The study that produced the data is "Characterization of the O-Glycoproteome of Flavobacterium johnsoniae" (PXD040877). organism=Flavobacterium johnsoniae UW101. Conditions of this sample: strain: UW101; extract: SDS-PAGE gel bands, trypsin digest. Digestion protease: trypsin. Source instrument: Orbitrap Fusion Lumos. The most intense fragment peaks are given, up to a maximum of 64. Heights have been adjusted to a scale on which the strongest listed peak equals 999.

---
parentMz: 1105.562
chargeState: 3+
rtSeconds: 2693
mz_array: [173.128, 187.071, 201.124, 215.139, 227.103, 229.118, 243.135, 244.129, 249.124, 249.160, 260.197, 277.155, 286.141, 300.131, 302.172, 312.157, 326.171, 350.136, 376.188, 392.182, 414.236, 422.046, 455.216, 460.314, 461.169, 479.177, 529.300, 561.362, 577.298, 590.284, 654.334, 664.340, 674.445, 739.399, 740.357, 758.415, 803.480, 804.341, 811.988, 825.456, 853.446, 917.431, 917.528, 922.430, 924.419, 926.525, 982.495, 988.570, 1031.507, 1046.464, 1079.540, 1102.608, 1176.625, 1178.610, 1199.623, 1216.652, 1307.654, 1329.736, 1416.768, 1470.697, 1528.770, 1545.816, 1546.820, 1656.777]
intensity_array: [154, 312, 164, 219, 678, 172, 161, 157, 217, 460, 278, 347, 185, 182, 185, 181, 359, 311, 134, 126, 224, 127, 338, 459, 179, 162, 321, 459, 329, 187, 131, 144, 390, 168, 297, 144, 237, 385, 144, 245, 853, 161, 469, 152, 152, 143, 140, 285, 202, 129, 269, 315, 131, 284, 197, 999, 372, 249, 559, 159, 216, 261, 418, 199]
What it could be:
1. LYYKDGLPEVEYGEIESINNANELTSIIK, probability 99%
PTMs: none
Molecular formula: C149H232N34O51
Theoretical neutral mass: 3313.6606 Da
Matched intensity: 76%
Bond coverage: 19 of 28
Organism: Flavobacterium johnsoniae
Precursor neutral mass: 3313.664 Da
Order not shown by the fragments: L1-Y2, Y3-G6, P8-E9, Y12-E14, S26-I27, I28-K29
Fragment matches: 173.128 -> int. SI-CO, 187.071 -> int. GE, 201.124 -> int. SI, 215.139 -> int. LT, 227.103 -> int. PE, 229.118 -> int. EV, 243.135 -> int. EI, 244.129 -> int. KD, 249.160 -> a2, 260.197 -> y2, 277.155 -> b2, 286.141 -> int. DGL, 300.131 -> int. NNA, 302.172 -> int. LTS, 326.171 -> int. PEV, 350.136 -> int. EYG, 392.182 -> int. VEY, 414.236 -> int. KDGL, 455.216 -> int. PEVE, 460.314 -> y4, 479.177 -> int. EYGE, 561.362 -> y5, 654.334 -> b11^2+, 674.445 -> y6, 740.357 -> b6, 803.480 -> y7, 825.456 -> a7, 853.446 -> b7, 917.528 -> y8, 988.570 -> y9, 1079.540 -> b9, 1102.608 -> y10, 1178.610 -> b10, 1199.623 -> y11-NH3, 1216.652 -> y11, 1307.654 -> b11, 1329.736 -> y12, 1416.768 -> y13, 1545.816 -> y14, 1546.820 -> y14 isotope, 1656.777 -> b14